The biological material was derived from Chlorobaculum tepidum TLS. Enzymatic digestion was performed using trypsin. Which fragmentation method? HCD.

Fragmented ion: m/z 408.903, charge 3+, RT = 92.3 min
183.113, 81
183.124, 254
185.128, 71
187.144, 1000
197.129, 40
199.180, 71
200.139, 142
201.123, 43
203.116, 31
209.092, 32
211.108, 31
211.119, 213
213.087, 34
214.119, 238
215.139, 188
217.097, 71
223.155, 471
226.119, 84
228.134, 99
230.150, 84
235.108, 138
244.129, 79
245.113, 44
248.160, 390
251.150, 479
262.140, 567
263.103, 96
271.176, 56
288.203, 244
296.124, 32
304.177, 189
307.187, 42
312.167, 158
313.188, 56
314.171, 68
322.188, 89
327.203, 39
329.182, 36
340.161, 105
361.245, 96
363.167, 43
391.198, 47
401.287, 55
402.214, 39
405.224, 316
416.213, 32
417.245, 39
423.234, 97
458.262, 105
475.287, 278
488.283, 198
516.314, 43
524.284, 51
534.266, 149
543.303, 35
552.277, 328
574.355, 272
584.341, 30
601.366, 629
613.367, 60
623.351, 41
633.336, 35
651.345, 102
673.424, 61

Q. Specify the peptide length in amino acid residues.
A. 11 residues.

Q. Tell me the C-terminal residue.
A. Lysine (K)

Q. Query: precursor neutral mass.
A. With 1.00728 as the proton mass, (m/z − 1.00728) × 3 = 1223.687 Da.

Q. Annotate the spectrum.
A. y2+ = 248.160, y3+ = 361.245, y4+ = 475.287, y5+ = 574.355, y6+ = 673.424, b2+ = 251.150, b3+ = 322.188, b4+ = 423.234, b5+ = 552.277, b6+ = 651.345, y2-H2O+ = 230.150, y4-NH3+ = 458.262, b3-H2O+ = 304.177, b4-H2O+ = 405.224, b4-H2O++ = 203.116, b5-H2O+ = 534.266, b6-H2O+ = 633.336, a2+ = 223.155, a5+ = 524.284, a6+ = 623.351, VVN internal = 313.188, VNI internal = 327.203, NIT internal = 329.182

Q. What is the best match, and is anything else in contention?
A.
  HIATEVVNITK 99%

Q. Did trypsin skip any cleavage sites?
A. No site was missed.

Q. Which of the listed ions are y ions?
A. y2, y3, y4, y5 and y6.

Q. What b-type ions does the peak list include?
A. b2, b3, b4, b5 and b6.